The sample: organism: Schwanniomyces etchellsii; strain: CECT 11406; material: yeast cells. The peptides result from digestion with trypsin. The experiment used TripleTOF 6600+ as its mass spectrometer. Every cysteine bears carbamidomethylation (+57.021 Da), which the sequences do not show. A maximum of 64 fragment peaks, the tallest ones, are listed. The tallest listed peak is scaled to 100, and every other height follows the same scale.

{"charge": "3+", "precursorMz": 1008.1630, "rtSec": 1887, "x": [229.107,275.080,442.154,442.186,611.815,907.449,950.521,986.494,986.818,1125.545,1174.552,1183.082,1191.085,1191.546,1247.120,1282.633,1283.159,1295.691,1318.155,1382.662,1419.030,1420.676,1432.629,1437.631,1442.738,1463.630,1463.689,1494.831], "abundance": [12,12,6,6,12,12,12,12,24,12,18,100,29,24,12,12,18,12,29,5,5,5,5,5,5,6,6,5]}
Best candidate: CNLAAKPVICATQMLESMTYNPRPTR
P(correct): 0.60
Also possible: anything else (0.40)
Precursor neutral mass: 3021.467 Da
Fragment matches: 1183.08 = y20²⁺; 1247.12 = y21²⁺; 1282.63 = y22²⁺; 1318.16 = y23²⁺; 275.08 = b2; 1125.55 = y19-H2O²⁺; 1174.55 = y20-NH3²⁺; 950.52 = b9-NH3